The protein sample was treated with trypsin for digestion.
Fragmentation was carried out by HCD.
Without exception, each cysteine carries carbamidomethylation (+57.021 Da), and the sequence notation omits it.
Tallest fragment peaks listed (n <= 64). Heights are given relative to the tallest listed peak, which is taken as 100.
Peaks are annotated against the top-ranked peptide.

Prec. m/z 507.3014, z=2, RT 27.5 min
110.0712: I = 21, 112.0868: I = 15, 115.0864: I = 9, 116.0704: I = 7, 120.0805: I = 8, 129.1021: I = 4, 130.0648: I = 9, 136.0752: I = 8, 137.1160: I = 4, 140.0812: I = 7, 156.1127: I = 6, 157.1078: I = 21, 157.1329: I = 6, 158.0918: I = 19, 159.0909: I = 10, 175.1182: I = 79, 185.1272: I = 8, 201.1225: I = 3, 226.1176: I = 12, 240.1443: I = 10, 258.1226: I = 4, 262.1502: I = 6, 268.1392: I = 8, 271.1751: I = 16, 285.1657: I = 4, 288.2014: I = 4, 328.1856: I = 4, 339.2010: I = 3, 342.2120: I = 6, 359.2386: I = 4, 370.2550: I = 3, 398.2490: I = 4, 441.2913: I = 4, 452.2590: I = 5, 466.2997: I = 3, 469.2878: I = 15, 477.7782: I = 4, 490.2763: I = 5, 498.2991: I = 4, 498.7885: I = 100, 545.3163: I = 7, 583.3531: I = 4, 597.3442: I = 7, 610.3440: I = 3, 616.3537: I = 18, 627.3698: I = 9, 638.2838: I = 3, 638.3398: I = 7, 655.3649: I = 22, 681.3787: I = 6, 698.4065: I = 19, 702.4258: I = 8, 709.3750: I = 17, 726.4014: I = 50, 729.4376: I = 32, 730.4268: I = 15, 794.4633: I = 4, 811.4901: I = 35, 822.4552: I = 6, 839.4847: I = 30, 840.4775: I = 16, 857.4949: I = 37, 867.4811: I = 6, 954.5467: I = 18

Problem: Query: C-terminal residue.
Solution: The residue is arginine (R).

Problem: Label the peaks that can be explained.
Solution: y1 +R at 175.1182, y2 +L at 288.2014, y3 +A at 359.2386, y4 +W at 545.3163, y5 +A at 616.3537, y6 +I at 729.4376, y7 +Q at 857.4949, b2 +RQ at 285.1657, b3 +I at 398.2490, b4 +A at 469.2878, b5 +W at 655.3649, b5 2+ at 328.1856, b6 +A at 726.4014, b7 +L at 839.4847, y1-H2O at 157.1078, y1-NH3 at 158.0918, y2-NH3 at 271.1751, y3-NH3 at 342.2120, b2-NH3 at 268.1392, b4-NH3 at 452.2590, b5-NH3 at 638.3398, b6-NH3 at 709.3750, b7-NH3 at 822.4552, a3 at 370.2550, a4 at 441.2913, a5 at 627.3698, a6 at 698.4065, a7 at 811.4901, precursor-H2O 2+ at 498.2991, precursor-NH3 2+ at 498.7885, IA-CO internal at 157.1329, IA internal at 185.1272, AW internal at 258.1226, imm(R-NH3) at 112.0868, imm(W) at 159.0909

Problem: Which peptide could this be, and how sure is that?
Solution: RQIAWALR (99%)

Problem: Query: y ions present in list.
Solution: y1, y2, y3, y4, y5, y6 and y7.

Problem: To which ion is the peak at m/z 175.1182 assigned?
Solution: The identity of the m/z 175.1182 peak is y1: the last residue (R), charge 1+.

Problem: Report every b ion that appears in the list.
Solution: b2, b3, b4, b5, b6 and b7.